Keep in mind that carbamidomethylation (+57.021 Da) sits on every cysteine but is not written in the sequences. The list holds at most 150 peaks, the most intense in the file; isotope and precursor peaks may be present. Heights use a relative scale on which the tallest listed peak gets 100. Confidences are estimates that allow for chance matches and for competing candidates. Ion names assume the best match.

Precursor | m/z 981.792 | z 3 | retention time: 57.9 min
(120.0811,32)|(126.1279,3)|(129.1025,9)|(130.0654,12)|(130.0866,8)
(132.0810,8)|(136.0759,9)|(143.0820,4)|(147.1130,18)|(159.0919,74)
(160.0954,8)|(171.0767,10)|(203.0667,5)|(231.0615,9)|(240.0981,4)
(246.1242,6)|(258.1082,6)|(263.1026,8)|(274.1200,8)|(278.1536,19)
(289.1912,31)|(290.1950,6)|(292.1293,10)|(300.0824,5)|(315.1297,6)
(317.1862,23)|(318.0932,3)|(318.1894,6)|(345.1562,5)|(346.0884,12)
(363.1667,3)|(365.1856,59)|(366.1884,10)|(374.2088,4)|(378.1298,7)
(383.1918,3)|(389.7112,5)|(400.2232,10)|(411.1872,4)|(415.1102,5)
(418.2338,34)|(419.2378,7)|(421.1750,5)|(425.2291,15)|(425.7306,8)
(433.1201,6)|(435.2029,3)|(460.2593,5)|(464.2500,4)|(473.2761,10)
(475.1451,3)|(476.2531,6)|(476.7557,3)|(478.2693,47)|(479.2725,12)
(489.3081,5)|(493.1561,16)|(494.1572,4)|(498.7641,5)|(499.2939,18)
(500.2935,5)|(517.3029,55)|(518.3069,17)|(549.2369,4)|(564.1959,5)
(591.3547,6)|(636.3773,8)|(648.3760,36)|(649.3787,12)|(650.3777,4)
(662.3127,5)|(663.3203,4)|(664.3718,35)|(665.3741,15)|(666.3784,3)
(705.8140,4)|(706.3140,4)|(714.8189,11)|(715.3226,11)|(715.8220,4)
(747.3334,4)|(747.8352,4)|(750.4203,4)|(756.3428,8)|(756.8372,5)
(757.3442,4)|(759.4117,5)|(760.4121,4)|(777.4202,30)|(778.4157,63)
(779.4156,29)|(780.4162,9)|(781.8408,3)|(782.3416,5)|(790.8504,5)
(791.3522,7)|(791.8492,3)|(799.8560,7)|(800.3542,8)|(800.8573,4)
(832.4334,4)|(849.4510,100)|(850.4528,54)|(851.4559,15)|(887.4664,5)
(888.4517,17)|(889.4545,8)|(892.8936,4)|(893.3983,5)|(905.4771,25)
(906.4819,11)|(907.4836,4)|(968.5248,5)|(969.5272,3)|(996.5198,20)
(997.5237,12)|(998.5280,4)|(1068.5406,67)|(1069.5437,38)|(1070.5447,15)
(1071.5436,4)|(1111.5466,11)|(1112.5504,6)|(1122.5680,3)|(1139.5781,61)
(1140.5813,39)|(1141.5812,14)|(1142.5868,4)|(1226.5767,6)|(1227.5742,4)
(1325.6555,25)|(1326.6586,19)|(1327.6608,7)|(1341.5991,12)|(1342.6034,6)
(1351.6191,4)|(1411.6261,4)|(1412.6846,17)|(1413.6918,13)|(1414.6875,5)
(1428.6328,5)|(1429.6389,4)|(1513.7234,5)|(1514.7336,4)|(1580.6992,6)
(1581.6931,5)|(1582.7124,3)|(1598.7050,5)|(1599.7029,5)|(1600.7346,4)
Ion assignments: y1+ at 147.1130; y2+ at 278.1536; y3+ at 365.1856; y4+ at 478.2693; y5+ at 591.3547; y6+ at 648.3760; y7+ at 777.4202; y8+ at 905.4771; y9+ at 1068.5406; y10+ at 1139.5781; y11+ at 1325.6555; y12+ at 1412.6846; y1-H2O+ at 129.1025; y1-NH3+ at 130.0866; y4-H2O+ at 460.2593; y7-H2O+ at 759.4117; y8-H2O+ at 887.4664; y8-NH3+ at 888.4517; int. DS at 203.0667; int. DD at 231.0615; int. QE-H2O at 240.0981; int. SW-CO at 246.1242; int. QE at 258.1082; int. FD at 263.1026; int. SW at 274.1200; int. YQ at 292.1293; int. DDS-H2O at 300.0824; int. QEG at 315.1297; int. DDS at 318.0932; int. SWA at 345.1562; int. DDD at 346.0884; int. AYQ at 363.1667; int. FDD at 378.1298; int. YQE at 421.1750; int. DDDS at 433.1201; int. FDDD at 493.1561; imm F at 120.0811; imm Y at 136.0759; imm W at 159.0919; imm W 13C at 160.0954; y3+ 13C at 366.1884; y4+ 13C at 479.2725; int. FDDD 13C at 494.1572; y6+ 13C at 649.3787; y6+ 13C2 at 650.3777; y7-H2O+ 13C at 760.4121; y8-NH3+ 13C at 889.4545; y8+ 13C at 906.4819; y8+ 13C2 at 907.4836; y9+ 13C at 1069.5437; y9+ 13C2 at 1070.5447; y9+ 13C3 at 1071.5436; y10+ 13C at 1140.5813; y10+ 13C2 at 1141.5812; y10+ 13C3 at 1142.5868; y11+ 13C at 1326.6586; y11+ 13C2 at 1327.6608; y12+ 13C at 1413.6918; y12+ 13C2 at 1414.6875
Peptide: [Acetyl]-LYTVFNAFDDDSTSWAYQEGILSMK
How sure: more likely than not
Not ruled out: [Acetyl]-LYVTFNAFDDDSTSWAYQEGILSMK, less likely
The order of two neighbouring residues is in doubt.
Measured neutral mass: 2942.354 Da

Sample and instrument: Organism of origin: Homo sapiens. Digested with trypsin. Which fragmentation method? HCD.